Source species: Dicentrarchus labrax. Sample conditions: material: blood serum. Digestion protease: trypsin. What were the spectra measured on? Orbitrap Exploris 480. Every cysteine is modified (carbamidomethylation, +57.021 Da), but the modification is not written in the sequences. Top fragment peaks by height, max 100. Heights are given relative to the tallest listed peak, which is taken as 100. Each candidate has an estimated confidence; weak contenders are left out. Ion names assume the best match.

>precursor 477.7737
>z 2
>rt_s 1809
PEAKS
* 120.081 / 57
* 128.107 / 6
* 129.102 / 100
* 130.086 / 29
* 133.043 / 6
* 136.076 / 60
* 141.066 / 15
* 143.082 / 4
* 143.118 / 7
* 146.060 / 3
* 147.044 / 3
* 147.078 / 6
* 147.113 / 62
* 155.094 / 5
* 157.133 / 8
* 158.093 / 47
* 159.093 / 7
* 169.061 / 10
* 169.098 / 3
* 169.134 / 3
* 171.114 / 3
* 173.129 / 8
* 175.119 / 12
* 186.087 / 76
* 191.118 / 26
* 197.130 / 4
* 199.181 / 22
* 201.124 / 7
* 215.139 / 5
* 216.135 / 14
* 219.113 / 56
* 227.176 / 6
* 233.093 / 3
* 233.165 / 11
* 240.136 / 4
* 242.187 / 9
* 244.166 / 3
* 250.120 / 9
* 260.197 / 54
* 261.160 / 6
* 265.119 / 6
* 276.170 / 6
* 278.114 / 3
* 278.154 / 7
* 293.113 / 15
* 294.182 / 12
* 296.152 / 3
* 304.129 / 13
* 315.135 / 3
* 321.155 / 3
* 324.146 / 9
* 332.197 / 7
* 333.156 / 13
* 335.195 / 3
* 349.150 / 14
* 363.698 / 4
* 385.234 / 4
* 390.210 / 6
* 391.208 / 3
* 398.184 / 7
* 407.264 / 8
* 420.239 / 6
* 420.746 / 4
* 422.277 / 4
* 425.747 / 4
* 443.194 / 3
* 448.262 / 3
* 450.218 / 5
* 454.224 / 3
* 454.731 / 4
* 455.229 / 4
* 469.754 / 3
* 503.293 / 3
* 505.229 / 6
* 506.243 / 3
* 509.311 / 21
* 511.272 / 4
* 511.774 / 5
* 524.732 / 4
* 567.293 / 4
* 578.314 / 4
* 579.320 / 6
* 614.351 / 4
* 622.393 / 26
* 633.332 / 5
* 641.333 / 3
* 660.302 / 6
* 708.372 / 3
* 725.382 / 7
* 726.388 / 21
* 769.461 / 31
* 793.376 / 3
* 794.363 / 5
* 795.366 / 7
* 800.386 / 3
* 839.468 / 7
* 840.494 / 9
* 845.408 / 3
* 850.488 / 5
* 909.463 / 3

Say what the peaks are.
147.11 (y1 +K), 294.18 (y2 +F), 422.28 (y3 +K), 509.31 (y4 +S), 622.39 (y5 +I), 769.46 (y6 +F), 385.23 (y6²⁺), 840.49 (y7 +A), 186.09 (b2 +NA), 333.16 (b3 +F), 129.10 (y1-H2O), 130.09 (y1-NH3), 276.17 (y2-H2O), 169.06 (b2-NH3), 158.09 (a2), 332.20 (internal AFI), 120.08 (imm. F)

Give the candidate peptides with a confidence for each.
NAFISKFK [99%]

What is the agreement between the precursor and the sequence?
The calculated m/z comes out at 477.7740, for an error of -0.6 ppm.

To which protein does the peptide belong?
Inter-alpha-trypsin inhibitor heavy chain 3b, tandem duplicate 1 (LOC127372346, A0A8P4KPX1), residues 70 to 77.

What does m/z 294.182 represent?
The peak at m/z 294.182 comes from y2, that is, the last 2 residues (FK), charge 1+.